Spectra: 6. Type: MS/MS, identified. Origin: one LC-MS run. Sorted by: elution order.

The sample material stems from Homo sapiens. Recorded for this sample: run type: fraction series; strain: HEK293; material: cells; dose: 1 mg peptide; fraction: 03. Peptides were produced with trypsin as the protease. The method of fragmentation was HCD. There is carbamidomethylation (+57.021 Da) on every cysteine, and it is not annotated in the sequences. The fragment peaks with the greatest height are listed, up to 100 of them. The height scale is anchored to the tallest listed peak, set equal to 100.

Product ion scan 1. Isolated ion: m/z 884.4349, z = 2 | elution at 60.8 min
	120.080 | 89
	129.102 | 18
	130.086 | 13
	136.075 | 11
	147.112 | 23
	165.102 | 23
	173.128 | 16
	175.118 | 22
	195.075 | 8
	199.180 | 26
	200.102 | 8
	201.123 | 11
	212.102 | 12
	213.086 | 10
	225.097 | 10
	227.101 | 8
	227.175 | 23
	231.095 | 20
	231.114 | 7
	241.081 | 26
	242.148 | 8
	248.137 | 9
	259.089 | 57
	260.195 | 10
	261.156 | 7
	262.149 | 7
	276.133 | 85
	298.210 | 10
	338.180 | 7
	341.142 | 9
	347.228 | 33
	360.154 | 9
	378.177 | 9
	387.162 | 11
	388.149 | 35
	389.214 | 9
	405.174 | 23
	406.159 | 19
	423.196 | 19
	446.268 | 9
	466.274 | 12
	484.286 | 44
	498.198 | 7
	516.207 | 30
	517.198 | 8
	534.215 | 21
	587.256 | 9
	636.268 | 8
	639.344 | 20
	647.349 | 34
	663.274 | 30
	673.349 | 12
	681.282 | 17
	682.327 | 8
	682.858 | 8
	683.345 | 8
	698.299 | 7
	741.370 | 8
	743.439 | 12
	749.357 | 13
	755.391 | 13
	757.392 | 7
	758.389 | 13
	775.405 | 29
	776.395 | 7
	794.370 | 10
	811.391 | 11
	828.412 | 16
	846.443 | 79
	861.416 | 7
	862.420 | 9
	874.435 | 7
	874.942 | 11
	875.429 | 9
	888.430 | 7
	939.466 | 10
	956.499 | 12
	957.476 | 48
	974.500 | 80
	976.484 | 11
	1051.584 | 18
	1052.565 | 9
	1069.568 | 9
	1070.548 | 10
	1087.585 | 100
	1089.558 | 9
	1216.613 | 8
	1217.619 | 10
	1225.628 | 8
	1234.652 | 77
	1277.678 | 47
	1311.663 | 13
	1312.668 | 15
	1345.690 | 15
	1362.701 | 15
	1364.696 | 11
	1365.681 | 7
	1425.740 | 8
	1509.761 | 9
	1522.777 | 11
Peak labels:
m/z 147.112: y1+ +K
m/z 260.195: y2+ +L
m/z 347.228: y3+ +S
m/z 484.286: y4+ +H
m/z 647.349: y5+ +Y
m/z 775.405: y6+ +Q
m/z 846.443: y7+ +A
m/z 974.500: y8+ +Q
m/z 1087.585: y9+ +L
m/z 1234.652: y10+ +F
m/z 1362.701: y11+ +Q
m/z 1509.761: y12+ +F
m/z 755.391: y12++
m/z 259.089: b2+ +EE
m/z 406.159: b3+ +F
m/z 534.215: b4+ +Q
m/z 681.282: b5+ +F
m/z 794.370: b6+ +L
m/z 811.391: b13++
m/z 129.102: y1-H2O+
m/z 130.086: y1-NH3+
m/z 466.274: y4-H2O+
m/z 757.392: y6-H2O+
m/z 758.389: y6-NH3+
m/z 956.499: y8-H2O+
m/z 957.476: y8-NH3+
m/z 1069.568: y9-H2O+
m/z 1070.548: y9-NH3+
m/z 1217.619: y10-NH3+
m/z 1345.690: y11-NH3+
m/z 673.349: y11-NH3++
m/z 241.081: b2-H2O+
m/z 388.149: b3-H2O+
m/z 516.207: b4-H2O+
m/z 517.198: b4-NH3+
m/z 663.274: b5-H2O+
m/z 231.095: a2+
m/z 875.429: parent-H2O++
m/z 173.128: int(SL-CO)
m/z 200.102: int(QA)
m/z 201.123: int(SL)
m/z 225.097: int(HS)
m/z 242.148: int(LQ)
m/z 248.137: int(FQ-CO)
m/z 261.156: int(FL)
m/z 276.133: int(FQ)
m/z 338.180: int(HSL)
m/z 387.162: int(EFQ-H2O)
m/z 389.214: int(QFL)
m/z 405.174: int(EFQ)
m/z 120.080: immonium F
m/z 136.075: immonium Y
Sequences that fit:
- EEFQFLQAQYHSLK [confident, 99%]

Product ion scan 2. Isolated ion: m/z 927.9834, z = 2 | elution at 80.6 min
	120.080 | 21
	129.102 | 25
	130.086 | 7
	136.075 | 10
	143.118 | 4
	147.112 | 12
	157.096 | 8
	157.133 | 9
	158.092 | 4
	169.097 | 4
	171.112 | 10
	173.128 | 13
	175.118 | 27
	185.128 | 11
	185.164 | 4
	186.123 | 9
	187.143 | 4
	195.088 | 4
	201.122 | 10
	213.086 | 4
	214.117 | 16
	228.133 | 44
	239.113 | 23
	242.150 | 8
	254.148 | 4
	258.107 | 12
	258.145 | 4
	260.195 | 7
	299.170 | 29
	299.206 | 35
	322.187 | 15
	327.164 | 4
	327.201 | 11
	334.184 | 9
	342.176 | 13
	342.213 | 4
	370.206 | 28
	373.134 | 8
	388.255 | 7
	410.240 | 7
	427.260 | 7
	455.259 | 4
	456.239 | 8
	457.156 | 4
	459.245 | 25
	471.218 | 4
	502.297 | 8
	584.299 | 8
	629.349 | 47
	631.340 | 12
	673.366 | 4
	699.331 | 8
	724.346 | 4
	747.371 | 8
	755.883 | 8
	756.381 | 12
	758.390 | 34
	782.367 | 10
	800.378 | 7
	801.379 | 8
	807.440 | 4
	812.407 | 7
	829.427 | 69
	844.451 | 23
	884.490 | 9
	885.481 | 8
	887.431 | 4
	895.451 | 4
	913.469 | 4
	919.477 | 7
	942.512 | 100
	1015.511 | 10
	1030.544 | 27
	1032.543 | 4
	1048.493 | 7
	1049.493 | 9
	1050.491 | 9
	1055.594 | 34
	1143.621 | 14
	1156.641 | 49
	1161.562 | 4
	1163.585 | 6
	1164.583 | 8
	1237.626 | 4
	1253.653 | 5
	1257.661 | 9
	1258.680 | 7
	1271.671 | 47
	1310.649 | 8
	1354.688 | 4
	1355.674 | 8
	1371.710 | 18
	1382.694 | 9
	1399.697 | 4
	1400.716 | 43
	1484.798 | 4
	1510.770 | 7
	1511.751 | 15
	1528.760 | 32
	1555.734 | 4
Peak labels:
m/z 175.118: y1+ +R
m/z 322.187: y2+ +F
m/z 459.245: y3+ +H
m/z 629.349: y5+ +GL
m/z 758.390: y6+ +E
m/z 829.427: y7+ +A
m/z 942.512: y8+ +L
m/z 1055.594: y9+ +I
m/z 1156.641: y10+ +T
m/z 1271.671: y11+ +D
m/z 1400.716: y12+ +Q[Deamidated]
m/z 1528.760: y13+ +Q
m/z 171.112: b2+ +IG
m/z 228.133: b3+ +G
m/z 327.201: b4+ +V
m/z 455.259: b5+ +Q
m/z 584.299: b6+ +Q[Deamidated]
m/z 699.331: b7+ +D
m/z 800.378: b8+ +T
m/z 913.469: b9+ +I
m/z 158.092: y1-NH3+
m/z 812.407: y7-NH3+
m/z 1253.653: y11-H2O+
m/z 1382.694: y12-H2O+
m/z 1510.770: y13-H2O+
m/z 1511.751: y13-NH3+
m/z 755.883: y13-H2O++
m/z 756.381: y13-NH3++
m/z 782.367: b8-H2O+
m/z 895.451: b9-H2O+
m/z 143.118: a2+
m/z 299.206: a4+
m/z 919.477: parent-NH3++
m/z 129.102: int(GV-CO)
m/z 157.096: int(GV)
m/z 157.133: int(LA-CO)
m/z 185.128: int(LA)
m/z 214.117: int(GGV)
m/z 258.107: int(QQ[Deamidated])
m/z 342.176: int(GGVQ)
m/z 373.134: int(QQ[Deamidated]D)
m/z 120.080: immonium F
Sequences that fit:
- IGGVQQ[Deamidated]DTILAEGLHFR [confident, 98%]

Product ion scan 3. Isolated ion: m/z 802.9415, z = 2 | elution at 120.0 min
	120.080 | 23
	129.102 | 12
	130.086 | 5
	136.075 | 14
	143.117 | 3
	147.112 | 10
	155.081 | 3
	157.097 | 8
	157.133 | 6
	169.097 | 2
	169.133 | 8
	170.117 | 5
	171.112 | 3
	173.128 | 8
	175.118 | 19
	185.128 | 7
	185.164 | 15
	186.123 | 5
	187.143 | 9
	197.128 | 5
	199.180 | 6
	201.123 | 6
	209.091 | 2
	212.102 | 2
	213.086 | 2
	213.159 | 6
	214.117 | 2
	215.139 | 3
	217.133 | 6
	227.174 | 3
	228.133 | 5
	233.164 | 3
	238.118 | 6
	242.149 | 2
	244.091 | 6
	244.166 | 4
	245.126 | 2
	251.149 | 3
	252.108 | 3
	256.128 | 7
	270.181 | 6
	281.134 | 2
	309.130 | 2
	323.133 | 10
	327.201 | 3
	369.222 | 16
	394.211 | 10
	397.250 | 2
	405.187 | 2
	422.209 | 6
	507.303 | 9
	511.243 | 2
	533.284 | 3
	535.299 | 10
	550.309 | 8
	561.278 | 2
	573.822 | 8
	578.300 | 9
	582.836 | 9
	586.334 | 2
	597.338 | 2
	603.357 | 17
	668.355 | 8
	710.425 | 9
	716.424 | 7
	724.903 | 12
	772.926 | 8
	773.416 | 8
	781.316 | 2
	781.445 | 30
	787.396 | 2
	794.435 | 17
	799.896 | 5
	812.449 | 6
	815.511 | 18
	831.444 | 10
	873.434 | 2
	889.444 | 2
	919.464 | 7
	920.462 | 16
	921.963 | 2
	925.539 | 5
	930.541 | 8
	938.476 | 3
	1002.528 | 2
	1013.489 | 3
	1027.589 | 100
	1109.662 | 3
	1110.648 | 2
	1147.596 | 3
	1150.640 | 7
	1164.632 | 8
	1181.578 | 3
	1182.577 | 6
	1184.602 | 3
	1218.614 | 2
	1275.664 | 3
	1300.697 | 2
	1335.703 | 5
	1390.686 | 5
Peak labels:
m/z 175.118: y1+ +R
m/z 603.357: y5+
m/z 815.511: y7+ +VL
m/z 930.541: y8+ +D
m/z 1027.589: y9+ +P
m/z 1164.632: y10+ +H
m/z 582.836: y10++
m/z 1335.703: y12+ +GN
m/z 668.355: y12++
m/z 724.903: y13++ +I
m/z 157.097: b1+ +[Carbamyl]-L
m/z 270.181: b2+ +I
m/z 327.201: b3+ +G
m/z 578.300: b5+ +NH
m/z 889.444: b8+ +PDV
m/z 1002.528: b9+ +L
m/z 550.309: b10++ +P
m/z 586.334: y5-NH3+
m/z 573.822: y10-H2O++
m/z 561.278: b5-NH3+
m/z 129.102: a1+
m/z 794.435: parent-NH3++
m/z 143.117: int(IG-CO)
m/z 157.133: int(AL-CO)
m/z 171.112: int(IG)
m/z 185.128: int(AL)
m/z 185.164: int(VL-CO)
m/z 213.086: int(PD)
m/z 213.159: int(VL)
m/z 217.133: int(PF-CO)
m/z 245.126: int(PF)
m/z 252.108: int(NH)
m/z 309.130: int(GNH)
m/z 120.080: immonium F
Sequences that fit:
- [Carbamyl]-LIGNHPDVLPFALR [confident, 99%]

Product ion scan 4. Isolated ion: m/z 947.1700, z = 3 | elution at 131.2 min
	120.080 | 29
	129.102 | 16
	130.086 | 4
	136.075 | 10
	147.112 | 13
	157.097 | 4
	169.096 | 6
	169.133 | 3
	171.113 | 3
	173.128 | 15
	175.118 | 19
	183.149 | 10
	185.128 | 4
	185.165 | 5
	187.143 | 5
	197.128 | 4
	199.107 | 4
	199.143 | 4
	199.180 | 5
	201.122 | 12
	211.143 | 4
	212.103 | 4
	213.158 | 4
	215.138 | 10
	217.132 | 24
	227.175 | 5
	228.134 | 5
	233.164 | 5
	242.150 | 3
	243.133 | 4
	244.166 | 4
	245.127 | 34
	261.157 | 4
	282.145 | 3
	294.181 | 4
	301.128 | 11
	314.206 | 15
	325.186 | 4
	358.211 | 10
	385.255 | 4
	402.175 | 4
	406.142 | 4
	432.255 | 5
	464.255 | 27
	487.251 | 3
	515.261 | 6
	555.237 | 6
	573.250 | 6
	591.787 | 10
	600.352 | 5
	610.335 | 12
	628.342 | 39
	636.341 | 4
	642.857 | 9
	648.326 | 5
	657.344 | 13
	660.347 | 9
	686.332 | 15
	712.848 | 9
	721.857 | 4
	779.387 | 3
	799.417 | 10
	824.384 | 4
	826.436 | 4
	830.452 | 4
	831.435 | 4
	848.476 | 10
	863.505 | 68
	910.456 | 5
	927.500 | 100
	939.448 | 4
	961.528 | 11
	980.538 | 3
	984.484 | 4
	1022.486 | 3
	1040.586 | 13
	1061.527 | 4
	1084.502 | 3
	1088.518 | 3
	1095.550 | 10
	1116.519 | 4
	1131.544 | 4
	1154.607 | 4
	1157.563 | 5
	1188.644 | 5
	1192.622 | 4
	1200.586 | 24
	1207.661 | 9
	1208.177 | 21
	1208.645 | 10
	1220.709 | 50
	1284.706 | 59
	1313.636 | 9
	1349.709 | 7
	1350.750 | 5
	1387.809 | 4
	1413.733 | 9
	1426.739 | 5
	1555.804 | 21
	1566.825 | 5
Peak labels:
m/z 175.118: y1+ +R
m/z 385.255: y3+ +PI
m/z 660.347: y5+ +QM[Oxidation]
m/z 830.452: y7+ +AV
m/z 1040.586: y9+ +LP
m/z 1284.706: y11+ +PF
m/z 642.857: y11++
m/z 301.128: b2+ +YH
m/z 402.175: b3+ +T
m/z 515.261: b4+ +L
m/z 628.342: b5+ +I
m/z 826.436: b7+ +PT
m/z 1200.586: b11+
m/z 657.344: b12++ +I
m/z 1426.739: b13+ +L
m/z 1555.804: b14+ +E
m/z 1154.607: b21++
m/z 863.505: y8-CH4SO+
m/z 1220.709: y11-CH4SO+
m/z 610.335: b5-H2O+
m/z 591.787: b11-H2O++
m/z 648.326: b12-H2O++
m/z 169.096: int(PA)
m/z 171.113: int(AV)
m/z 183.149: int(IP-CO)
m/z 187.143: int(TL-CO)
m/z 197.128: int(TL-H2O)
m/z 199.107: int(PT)
m/z 199.180: int(LI-CO)
m/z 211.143: int(IP)
m/z 215.138: int(TL)
m/z 217.132: int(PF-CO)
m/z 227.175: int(LI)
m/z 228.134: int(VQ)
m/z 233.164: int(FL-CO)
m/z 243.133: int(EI)
m/z 245.127: int(PF)
m/z 261.157: int(FL)
m/z 358.211: int(PFL)
m/z 487.251: int(LEPF)
m/z 573.250: int(PTTGSE)
m/z 120.080: immonium F
m/z 136.075: immonium Y
Sequences that fit:
- YHTLIPTTGSEILEPFLPAVQM[Oxidation]PIR [confident, 99%]

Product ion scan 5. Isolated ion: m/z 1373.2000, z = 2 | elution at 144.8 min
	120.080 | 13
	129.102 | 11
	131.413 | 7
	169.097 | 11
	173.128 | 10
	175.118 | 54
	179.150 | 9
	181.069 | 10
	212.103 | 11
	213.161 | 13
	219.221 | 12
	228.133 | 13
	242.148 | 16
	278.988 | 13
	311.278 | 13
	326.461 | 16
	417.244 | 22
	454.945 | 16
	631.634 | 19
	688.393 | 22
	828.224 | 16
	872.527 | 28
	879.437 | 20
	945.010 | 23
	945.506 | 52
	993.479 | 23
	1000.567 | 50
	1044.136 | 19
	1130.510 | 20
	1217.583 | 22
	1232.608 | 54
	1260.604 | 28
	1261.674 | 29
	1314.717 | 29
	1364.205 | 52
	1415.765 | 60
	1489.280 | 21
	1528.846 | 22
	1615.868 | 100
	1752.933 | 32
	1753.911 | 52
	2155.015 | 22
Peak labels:
m/z 175.118: y1+ +R
m/z 417.244: y3+ +LE
m/z 688.393: y6+ +TGL
m/z 872.527: y8+ +AL
m/z 1000.567: y9+ +Q
m/z 1314.717: y11+ +WQ
m/z 1415.765: y12+ +T
m/z 1528.846: y13+ +L
m/z 1615.868: y14+ +S
m/z 1752.933: y15+ +H
m/z 993.479: b8+
m/z 1130.510: b9+ +H
m/z 1217.583: b10+ +S
m/z 1364.205: parent-H2O++
m/z 228.133: int(IN)
Sequences that fit:
- IINTEQYMHSLTWQQALTGLLER [probable, 90%]

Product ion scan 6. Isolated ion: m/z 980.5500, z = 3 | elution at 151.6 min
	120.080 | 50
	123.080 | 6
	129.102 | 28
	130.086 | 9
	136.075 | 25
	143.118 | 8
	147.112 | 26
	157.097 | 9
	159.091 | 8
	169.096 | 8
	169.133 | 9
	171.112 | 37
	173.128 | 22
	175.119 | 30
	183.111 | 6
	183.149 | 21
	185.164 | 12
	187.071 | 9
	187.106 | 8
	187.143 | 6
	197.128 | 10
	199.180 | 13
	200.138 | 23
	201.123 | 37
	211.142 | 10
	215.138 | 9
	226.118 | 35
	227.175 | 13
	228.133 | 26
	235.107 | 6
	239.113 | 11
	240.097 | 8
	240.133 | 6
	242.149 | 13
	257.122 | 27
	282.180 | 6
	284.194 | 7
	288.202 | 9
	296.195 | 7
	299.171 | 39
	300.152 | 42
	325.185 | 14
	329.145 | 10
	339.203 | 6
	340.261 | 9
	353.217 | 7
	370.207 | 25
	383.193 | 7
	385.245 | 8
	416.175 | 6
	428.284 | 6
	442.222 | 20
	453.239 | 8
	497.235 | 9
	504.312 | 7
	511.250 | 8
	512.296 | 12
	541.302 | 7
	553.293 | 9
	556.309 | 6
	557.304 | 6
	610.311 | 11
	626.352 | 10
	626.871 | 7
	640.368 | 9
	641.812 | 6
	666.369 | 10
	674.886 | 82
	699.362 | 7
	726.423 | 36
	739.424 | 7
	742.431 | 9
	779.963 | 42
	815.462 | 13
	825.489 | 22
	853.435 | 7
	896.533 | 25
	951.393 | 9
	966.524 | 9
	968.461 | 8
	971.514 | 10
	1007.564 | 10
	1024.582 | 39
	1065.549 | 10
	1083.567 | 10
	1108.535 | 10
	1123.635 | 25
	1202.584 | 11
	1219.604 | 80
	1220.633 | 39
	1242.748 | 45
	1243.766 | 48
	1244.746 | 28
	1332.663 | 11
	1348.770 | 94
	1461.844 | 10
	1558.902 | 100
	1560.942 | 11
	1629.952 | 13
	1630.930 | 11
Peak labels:
m/z 175.119: y1+ +R
m/z 288.202: y2+ +I
m/z 512.296: y4+ +SH
m/z 726.423: y6+ +TI
m/z 825.489: y7+ +V
m/z 896.533: y8+ +A
m/z 1024.582: y9+ +Q
m/z 626.352: y11++ +QV
m/z 1348.770: y12+ +P
m/z 674.886: y12++
m/z 1461.844: y13+ +L
m/z 1558.902: y14+ +P
m/z 779.963: y14++
m/z 1629.952: y15+ +A
m/z 815.462: y15++
m/z 171.112: b2+ +LG
m/z 300.152: b3+ +E
m/z 541.302: b5+ +IQ
m/z 640.368: b6+ +V
m/z 739.424: b7+ +V
m/z 1083.567: b11+
m/z 1007.564: y9-NH3+
m/z 666.369: y12-NH3++
m/z 1065.549: b11-H2O+
m/z 143.118: a2+
m/z 282.180: int(LAP)
m/z 299.171: int(VQA)
m/z 325.185: int(PQV)
m/z 339.203: int(LPQ)
m/z 385.245: int(ASLL)
Sequences that fit:
- LGEIQVVDAASLLAPLPQVQAVTISHIR selected as M+1 [probable, 90%]